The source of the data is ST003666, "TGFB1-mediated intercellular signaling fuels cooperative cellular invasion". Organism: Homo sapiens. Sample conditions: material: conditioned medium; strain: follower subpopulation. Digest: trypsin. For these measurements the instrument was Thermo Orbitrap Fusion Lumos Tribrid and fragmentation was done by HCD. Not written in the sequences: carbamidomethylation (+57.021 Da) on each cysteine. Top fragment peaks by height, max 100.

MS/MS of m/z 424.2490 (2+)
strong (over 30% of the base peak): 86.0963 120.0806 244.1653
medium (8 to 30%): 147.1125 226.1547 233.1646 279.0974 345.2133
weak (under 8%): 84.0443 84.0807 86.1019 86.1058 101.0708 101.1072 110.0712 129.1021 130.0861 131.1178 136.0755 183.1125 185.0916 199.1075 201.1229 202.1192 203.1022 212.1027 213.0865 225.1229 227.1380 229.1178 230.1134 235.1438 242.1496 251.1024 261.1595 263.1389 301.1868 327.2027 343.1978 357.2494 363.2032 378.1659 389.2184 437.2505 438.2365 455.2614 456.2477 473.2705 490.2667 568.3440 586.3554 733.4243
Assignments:
147.1125,y1
244.1653,y2
357.2494,y3
229.1178,b2
129.1021,y1-H2O
130.0861,y1-NH3
226.1547,y2-H2O
227.1380,y2-NH3
201.1229,a2
235.1438,YV-CO internal
251.1024,DY-CO internal
263.1389,YV internal
279.0974,DY internal
378.1659,DYV internal
84.0807,imm(K-NH3)
86.0963,imm(L/I)
101.1072,imm(K)
136.0755,imm(Y)
Best hit: IDYVIPK (good)
Mods: none
Theoretical neutral mass: 846.4851 Da
Cleavages seen: 4 of 6
Protein's organism: Homo sapiens
Neutral mass: 846.483 Da
Peptide ends: one end was not made by the enzyme
Order not shown by the fragments: I1-D2, Y3-V4